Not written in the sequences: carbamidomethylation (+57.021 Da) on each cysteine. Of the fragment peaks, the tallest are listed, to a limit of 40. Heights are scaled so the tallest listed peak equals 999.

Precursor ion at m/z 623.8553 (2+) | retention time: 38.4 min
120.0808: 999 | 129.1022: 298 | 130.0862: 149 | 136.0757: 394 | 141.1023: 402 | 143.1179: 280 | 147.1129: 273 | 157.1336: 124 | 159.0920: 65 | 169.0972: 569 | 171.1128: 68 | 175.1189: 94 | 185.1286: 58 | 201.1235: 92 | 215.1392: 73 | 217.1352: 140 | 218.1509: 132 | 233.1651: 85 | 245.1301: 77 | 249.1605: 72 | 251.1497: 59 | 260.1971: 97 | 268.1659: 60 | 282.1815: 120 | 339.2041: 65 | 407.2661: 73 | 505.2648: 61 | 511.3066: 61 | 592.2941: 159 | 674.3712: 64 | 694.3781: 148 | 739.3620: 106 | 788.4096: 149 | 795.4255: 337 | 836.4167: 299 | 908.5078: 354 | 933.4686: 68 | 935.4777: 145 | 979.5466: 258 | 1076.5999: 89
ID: GLPALTASEFLK
Posterior probability: 99%
Modifications: none
Precursor mass error: -0.7 ppm
Explained intensity: 68%
Cleavages seen: 8 of 11
Precursor neutral mass: 1245.696 Da
Residues the ladder does not order: G1-L2, A7-E9
Interpreted peaks: {"imm(F)": 120.0808, "internal-PA": 169.0972, "internal-PA-CO": 141.1023, "y8": 908.5078, "y7": 795.4255, "y1-H2O": 129.1022, "a2": 143.1179, "y1": 147.1129, "y9": 979.5466, "y1-NH3": 130.0862, "y6": 694.3781, "internal-AL-CO": 157.1336, "internal-LPA": 282.1815, "y2": 260.1971, "y10": 1076.5999, "internal-LT": 215.1392, "y3": 407.2661, "b2": 171.1128, "b4": 339.2041, "b3": 268.1659, "internal-AL": 185.1286}
Further peaks fit a co-eluting peptide: FLLHYNFPPFSTGEAK/3 at m/z 623.32, with y2 218.1509, y5 505.2648, b4 511.3066, y6 592.2941, b5 674.3712, y7 739.3620, b6 788.4096, y8 836.4167, y9 933.4686, b7 935.4777

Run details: Peptides were generated by digestion with trypsin. MS instrument: Q Exactive HF | fragmentation: HCD.